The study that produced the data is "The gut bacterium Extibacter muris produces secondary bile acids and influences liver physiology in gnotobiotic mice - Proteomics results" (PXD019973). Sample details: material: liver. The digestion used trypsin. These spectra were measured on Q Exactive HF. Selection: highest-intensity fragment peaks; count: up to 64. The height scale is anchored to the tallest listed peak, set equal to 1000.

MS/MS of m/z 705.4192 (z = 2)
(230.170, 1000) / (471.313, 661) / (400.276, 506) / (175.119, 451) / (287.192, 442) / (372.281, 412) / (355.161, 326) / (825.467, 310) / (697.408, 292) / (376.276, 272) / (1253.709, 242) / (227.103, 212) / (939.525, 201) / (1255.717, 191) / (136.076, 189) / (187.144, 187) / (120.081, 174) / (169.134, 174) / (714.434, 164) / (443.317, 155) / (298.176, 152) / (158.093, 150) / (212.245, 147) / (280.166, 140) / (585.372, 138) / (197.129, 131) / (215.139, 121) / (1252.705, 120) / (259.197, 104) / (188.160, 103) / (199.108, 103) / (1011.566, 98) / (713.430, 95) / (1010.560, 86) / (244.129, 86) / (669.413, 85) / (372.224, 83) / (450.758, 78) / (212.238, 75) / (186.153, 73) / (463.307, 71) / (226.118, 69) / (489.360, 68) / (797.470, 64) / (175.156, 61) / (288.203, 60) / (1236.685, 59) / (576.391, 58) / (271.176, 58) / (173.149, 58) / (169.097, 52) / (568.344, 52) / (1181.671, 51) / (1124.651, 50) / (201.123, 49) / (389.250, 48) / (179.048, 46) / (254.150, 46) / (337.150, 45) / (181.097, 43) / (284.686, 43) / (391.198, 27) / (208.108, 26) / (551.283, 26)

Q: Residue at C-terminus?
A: The residue is arginine (R).

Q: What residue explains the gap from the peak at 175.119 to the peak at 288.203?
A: Observed 113.084, residue mass 113.084, matched to leucine or isoleucine (L/I).

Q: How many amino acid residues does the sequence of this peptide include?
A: It contains 11 residues.

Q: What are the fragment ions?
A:
| m/z | ion |
|---|---|
| 175.12 | y1 +R |
| 288.20 | y2 +L |
| 389.25 | y3 +T |
| 585.37 | y5 +PV |
| 713.43 | y6 +Q |
| 939.53 | y8 +PE |
| 1010.56 | y9 +A |
| 287.19 | b1 +[+229.1629]-G |
| 400.28 | b2 +L |
| 471.31 | b3 +A |
| 697.41 | b5 +PE |
| 825.47 | b6 +Q |
| 158.09 | y1-17 |
| 271.18 | y2-17 |
| 372.22 | y3-17 |
| 568.34 | y5-17 |
| 259.20 | a1 |
| 372.28 | a2 |
| 443.32 | a3 |
| 669.41 | a5 |
| 797.47 | a6 |
| 169.10 | int AP |
| 169.13 | int PV-28 |
| 187.14 | int TL-28 |
| 197.13 | int PV |
| 199.11 | int PE-28 |
| 201.12 | int VT |
| 215.14 | int TL |
| 226.12 | int QP |
| 227.10 | int PE |
| 280.17 | int PVT-18 |
| 298.18 | int PVT |
| 337.15 | int PEQ-18 |
| 355.16 | int PEQ |
| 551.28 | int PEQPV |
| 230.17 | whole tag |
| 1011.57 | y9+i |

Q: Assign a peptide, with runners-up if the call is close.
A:
#1 [+229.1629]-GLAPEQPVTLR (confident, 99%)

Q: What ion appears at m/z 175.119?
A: Identity of m/z 175.119: y1 - the last residue (R), charge 1+.